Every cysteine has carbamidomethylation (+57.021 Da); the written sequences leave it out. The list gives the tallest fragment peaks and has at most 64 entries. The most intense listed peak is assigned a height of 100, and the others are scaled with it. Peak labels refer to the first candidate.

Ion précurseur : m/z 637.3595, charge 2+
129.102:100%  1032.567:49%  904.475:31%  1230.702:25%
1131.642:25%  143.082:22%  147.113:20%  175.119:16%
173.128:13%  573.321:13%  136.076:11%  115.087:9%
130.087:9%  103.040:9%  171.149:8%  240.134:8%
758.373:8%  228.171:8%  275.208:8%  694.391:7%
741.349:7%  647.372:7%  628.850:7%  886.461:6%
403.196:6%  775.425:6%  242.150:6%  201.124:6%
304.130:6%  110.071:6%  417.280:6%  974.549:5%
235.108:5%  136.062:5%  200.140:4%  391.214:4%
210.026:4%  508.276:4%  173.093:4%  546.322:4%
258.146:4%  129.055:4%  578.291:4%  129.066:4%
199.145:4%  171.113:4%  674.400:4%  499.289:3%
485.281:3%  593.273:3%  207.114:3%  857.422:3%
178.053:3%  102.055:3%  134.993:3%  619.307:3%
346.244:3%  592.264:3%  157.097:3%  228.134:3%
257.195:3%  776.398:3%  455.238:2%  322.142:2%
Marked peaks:
102.06,immonium E
115.09,a1
129.10,y1-H2O
130.09,y1-NH3
143.08,b1
147.11,y1
242.15,b2
257.20,y2-H2O
275.21,y2
346.24,y3
417.28,y4
499.29,b4
508.28,y9-NH3++
546.32,y5
628.85,precursor-NH3++
647.37,y6
775.43,y7
886.46,y8-H2O
904.48,y8
1032.57,y9
1131.64,y10
Best hit: [Carbamyl]-VVKEQTEAAKK
How sure: 85%
Alternative assignments: none in contention
Formula: C54H96N16O19; Mass error: +0.5 ppm; Explained intensity: 56%; Order not shown by the fragments: none

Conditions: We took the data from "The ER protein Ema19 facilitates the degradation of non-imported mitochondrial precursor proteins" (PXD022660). Species listed for the study: Chlamydomonas reinhardtii and Saccharomyces cerevisiae. Enzymatic digestion was performed using trypsin. Instrument for these spectra: Q Exactive HF. These are deconvoluted peaks, so an ion of higher charge, the precursor included, can appear at its 1+ m/z.